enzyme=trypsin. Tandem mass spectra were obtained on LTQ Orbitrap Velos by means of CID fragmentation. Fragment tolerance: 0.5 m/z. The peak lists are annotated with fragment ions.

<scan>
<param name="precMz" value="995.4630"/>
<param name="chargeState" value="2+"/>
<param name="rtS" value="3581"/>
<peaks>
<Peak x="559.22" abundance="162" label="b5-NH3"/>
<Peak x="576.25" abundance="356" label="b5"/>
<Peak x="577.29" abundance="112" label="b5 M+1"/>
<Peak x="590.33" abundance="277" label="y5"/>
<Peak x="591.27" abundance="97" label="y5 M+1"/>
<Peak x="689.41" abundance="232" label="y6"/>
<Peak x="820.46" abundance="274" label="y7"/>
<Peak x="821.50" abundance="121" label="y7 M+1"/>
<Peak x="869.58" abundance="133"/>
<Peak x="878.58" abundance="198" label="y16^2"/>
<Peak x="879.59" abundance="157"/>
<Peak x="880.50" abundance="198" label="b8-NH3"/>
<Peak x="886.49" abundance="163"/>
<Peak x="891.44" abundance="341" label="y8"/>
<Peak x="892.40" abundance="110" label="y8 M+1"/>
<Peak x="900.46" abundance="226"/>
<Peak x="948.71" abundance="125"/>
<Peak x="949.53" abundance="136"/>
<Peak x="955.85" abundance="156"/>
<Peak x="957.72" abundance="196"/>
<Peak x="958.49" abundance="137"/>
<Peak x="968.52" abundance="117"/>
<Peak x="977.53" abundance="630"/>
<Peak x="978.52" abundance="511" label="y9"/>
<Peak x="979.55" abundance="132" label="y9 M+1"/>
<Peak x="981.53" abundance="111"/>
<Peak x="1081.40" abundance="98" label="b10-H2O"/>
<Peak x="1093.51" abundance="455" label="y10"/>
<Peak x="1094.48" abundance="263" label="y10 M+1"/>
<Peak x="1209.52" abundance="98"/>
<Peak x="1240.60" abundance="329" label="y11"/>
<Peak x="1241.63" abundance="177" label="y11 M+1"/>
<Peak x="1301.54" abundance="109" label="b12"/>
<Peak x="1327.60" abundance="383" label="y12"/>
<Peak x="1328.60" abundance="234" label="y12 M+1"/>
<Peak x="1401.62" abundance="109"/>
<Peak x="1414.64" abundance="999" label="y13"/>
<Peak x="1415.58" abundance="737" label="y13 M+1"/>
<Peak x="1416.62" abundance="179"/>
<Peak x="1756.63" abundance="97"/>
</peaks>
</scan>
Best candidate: SFQNVSSFDSAMVEQVSK - 0.99
Molecular formula: C85H132N22O31S; Precursor error: -1.8 ppm; Bonds covered: 10 of 17; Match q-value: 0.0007; Observed mass: 1988.911 Da; Stretches of unproven order: S1-F2, Q3-V5, E14-K18